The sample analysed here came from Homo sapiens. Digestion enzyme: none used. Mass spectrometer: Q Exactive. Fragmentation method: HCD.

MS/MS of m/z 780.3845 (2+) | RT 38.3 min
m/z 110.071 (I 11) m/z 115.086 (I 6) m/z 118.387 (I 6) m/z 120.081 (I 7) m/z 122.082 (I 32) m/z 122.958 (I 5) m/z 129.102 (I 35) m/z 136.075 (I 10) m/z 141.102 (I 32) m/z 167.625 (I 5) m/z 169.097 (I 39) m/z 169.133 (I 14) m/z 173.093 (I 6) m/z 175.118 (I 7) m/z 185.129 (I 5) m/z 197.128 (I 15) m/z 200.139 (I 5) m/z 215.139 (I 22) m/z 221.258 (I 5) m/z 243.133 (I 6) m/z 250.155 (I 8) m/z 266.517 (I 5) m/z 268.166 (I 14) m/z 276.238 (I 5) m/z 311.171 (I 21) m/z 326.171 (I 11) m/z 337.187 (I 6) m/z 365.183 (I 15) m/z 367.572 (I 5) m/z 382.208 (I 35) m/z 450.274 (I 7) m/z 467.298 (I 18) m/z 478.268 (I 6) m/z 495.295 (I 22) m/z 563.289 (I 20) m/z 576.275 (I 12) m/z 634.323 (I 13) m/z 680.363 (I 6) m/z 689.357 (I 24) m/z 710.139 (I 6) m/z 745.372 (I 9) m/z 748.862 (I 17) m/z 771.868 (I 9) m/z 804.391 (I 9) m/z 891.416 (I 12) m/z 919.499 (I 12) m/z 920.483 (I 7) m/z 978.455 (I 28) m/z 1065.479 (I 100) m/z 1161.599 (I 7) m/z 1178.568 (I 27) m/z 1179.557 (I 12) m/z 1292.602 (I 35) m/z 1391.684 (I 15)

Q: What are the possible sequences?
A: APVNISSSDLTGRQD
Chance of being right: 0.99
Other possibilities: none in contention

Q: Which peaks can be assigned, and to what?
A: 576.275 y5 | 689.357 y6 +L | 804.391 y7 +D | 891.416 y8 +S | 978.455 y9 +S | 1065.479 y10 +S | 1178.568 y11 +I | 1292.602 y12 +N | 1391.684 y13 +V | 169.097 b2 +AP | 268.166 b3 +V | 382.208 b4 +N | 495.295 b5 +I | 250.155 b3-H2O | 365.183 b4-NH3 | 478.268 b5-NH3 | 141.102 a2 | 467.298 a5 | 771.868 precursor-NH3++ | 169.133 internal PV-CO | 197.128 internal PV | 215.139 internal LT | 311.171 internal PVN

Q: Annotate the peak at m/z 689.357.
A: It is y6 at m/z 689.357: the last 6 residues (LTGRQD), charge 1+.